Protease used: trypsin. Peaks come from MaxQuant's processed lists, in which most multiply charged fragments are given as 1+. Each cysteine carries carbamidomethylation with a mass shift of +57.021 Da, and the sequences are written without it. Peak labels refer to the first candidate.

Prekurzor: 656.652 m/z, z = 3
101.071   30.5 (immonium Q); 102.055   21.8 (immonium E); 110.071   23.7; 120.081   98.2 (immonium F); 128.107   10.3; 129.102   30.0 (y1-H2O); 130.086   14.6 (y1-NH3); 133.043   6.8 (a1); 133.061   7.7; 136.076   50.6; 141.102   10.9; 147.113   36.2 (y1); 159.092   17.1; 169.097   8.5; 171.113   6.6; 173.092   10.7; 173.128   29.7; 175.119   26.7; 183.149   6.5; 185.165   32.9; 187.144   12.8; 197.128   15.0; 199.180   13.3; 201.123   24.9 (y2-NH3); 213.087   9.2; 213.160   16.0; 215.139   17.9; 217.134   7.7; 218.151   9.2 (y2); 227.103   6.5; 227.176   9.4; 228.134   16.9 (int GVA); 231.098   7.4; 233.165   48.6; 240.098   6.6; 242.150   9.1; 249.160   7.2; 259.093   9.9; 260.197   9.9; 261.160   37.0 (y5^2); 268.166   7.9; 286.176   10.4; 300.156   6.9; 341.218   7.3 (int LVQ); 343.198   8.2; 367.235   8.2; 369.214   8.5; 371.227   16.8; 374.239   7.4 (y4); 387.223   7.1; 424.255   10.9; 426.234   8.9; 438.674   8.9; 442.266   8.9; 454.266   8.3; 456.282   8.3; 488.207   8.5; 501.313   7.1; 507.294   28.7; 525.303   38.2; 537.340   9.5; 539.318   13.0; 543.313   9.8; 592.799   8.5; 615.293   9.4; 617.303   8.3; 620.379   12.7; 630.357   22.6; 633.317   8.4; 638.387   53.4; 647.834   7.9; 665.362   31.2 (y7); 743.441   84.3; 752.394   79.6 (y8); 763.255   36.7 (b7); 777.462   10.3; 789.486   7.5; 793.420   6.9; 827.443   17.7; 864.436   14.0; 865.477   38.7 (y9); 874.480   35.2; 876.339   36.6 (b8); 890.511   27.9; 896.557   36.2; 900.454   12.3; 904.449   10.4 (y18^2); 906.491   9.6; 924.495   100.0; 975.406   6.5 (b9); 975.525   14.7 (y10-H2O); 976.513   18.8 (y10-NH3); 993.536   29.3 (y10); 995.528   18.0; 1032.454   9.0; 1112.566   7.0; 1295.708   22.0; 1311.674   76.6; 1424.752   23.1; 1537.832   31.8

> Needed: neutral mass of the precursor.
The calculation (m/z − 1.00728) × 3 returns 1966.934 Da.

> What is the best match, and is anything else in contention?
#1 CASADEELVQISGSFGVAK, probability 0.99

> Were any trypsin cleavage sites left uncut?
None.